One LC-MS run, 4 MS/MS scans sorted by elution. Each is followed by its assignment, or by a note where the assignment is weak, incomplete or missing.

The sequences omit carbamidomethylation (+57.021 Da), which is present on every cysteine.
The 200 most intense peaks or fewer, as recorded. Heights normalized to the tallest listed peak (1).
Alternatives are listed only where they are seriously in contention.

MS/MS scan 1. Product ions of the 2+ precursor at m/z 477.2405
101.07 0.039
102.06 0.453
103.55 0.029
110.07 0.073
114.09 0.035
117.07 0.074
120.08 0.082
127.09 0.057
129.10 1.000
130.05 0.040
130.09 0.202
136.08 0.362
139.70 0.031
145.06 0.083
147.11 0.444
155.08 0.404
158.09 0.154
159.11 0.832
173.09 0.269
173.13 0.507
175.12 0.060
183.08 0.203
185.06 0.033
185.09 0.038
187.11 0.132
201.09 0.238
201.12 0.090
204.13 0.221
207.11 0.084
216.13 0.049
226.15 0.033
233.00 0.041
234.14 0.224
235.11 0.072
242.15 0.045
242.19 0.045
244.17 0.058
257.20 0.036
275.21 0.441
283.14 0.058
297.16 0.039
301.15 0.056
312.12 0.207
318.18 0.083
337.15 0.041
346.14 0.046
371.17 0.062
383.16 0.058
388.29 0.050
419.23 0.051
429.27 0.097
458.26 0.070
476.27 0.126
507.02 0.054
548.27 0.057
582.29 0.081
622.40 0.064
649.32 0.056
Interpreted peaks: 147.11 [y1] | 204.13 [y2] | 318.18 [y3] | 419.23 [y4] | 582.29 [y5] | 187.11 [b2] | 301.15 [b3] | 129.10 [y1-H2O] | 130.09 [y1-NH3] | 283.14 [b3-H2O] | 159.11 [a2] | 136.08 [Y immonium]
Sequence: SVNAYTNGK (confidence 95%)
Modifications: none

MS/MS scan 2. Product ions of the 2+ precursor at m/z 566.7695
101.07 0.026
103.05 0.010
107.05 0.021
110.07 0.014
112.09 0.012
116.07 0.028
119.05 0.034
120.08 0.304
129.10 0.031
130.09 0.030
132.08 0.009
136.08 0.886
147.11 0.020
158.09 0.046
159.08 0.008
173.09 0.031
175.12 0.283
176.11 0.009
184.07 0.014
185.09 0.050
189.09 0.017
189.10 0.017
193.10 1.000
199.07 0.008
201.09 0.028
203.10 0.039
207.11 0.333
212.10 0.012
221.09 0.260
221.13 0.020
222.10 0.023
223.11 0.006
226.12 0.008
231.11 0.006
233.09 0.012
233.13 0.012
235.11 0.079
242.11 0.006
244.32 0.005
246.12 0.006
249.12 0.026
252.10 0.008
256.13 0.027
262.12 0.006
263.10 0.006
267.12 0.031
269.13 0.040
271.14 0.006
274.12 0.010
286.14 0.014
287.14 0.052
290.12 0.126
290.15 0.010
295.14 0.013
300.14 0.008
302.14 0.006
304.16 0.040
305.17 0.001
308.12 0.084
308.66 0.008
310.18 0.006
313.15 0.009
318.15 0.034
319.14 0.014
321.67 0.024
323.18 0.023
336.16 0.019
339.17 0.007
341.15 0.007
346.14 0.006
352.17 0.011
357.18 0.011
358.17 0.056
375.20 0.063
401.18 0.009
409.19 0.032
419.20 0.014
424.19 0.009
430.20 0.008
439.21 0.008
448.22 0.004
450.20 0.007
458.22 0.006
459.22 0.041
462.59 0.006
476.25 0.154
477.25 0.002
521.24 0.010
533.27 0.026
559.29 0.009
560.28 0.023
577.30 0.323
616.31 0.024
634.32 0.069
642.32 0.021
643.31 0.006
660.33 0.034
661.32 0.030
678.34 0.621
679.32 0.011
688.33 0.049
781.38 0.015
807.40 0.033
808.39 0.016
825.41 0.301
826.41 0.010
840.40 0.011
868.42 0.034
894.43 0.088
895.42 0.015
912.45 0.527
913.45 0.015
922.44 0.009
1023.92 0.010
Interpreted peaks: no ion series assigned
Sequence: unidentified

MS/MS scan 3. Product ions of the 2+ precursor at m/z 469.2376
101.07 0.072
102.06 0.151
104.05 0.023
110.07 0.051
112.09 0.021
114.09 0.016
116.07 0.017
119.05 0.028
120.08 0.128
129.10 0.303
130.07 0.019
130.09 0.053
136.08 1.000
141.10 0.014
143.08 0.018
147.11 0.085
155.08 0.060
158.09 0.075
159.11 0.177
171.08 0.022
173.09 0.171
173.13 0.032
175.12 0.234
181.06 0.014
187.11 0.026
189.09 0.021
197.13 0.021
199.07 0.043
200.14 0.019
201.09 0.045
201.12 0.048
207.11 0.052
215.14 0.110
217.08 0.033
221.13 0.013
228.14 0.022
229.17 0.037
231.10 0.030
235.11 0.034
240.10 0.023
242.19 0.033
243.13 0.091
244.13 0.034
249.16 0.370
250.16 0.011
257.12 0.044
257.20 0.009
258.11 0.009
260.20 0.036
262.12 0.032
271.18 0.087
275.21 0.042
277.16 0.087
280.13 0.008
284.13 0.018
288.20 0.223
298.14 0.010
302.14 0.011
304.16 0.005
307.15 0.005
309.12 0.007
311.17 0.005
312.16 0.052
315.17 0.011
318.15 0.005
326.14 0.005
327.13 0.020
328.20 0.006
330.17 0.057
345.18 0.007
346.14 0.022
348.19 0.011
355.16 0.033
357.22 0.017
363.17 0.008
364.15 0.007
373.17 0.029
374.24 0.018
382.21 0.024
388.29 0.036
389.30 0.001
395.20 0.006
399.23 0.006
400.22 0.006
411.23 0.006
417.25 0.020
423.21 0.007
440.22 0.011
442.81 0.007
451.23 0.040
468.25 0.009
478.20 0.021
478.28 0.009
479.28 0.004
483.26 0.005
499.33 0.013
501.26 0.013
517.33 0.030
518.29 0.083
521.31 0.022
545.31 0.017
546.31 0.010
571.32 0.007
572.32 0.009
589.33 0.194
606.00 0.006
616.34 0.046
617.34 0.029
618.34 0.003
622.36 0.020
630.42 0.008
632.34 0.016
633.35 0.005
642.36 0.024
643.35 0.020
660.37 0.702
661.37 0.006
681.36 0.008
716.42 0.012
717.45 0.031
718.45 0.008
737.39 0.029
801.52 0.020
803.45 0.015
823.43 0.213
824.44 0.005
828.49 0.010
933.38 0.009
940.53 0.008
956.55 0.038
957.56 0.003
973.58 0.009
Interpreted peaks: 147.11 [y1] | 260.20 [y2] | 374.24 [y3] | 521.31 [y4] | 622.36 [y5] | 737.39 [y6] | 201.09 [b2] | 129.10 [y1-H2O] | 130.09 [y1-NH3] | 242.19 [y2-H2O] | 357.22 [y3-NH3] | 173.09 [a2] | 102.06 [E immonium] | 120.08 [F immonium]
Sequence: AEDTFNLK (confidence 90%)
Modifications: none
Probably co-isolated: LYAATELR, 2+, precursor 468.76. Ions: 175.12 [y1] | 277.16 [b2] | 288.20 [y2] | 348.19 [b3] | 417.25 [y3] | 518.29 [y4] | 589.33 [y5] | 660.37 [y6] | 823.43 [y7]

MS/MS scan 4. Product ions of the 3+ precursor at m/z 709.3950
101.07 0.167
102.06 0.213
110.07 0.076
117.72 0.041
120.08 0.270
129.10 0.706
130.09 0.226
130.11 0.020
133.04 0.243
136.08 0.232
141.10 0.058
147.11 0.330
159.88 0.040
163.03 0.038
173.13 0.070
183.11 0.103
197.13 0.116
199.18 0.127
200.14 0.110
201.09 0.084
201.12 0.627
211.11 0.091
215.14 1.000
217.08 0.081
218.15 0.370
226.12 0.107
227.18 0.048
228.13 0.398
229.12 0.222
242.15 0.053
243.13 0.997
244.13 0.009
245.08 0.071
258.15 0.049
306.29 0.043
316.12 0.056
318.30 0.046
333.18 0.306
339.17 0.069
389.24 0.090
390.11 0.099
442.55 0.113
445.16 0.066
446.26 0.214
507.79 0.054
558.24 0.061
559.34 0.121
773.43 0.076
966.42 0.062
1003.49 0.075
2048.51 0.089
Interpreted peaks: 147.11 [y1] | 218.15 [y2] | 333.18 [y3] | 446.26 [y4] | 559.34 [y5] | 1003.49 [y9] | 243.13 [b2] | 129.10 [y1-H2O] | 130.09 [y1-NH3] | 200.14 [y2-H2O] | 201.12 [y2-NH3] | 215.14 [a2] | 199.18 [int(LI-CO)] | 201.09 [int(EA)] | 211.11 [int(EV-H2O)] | 217.08 [int(DE-CO)] | 227.18 [int(LI)] | 228.13 [int(VQ)] | 229.12 [int(EV)] | 242.15 [int(QL)] | 245.08 [int(DE)] | 316.12 [int(DEA)] | 445.16 [int(DEAE)] | 101.07 [Q immonium] | 102.06 [E immonium] | 130.11 [y1-H2O+i]
Sequence: LEVQLIDKALDEAEIIDAK (confidence 90%)
Modifications: none

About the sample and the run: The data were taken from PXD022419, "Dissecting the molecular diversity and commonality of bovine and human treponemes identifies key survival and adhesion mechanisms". Experimental condition: organism: Treponema sp. T19; material: cell pellet. Cleaved with trypsin. Instrument | Q Exactive.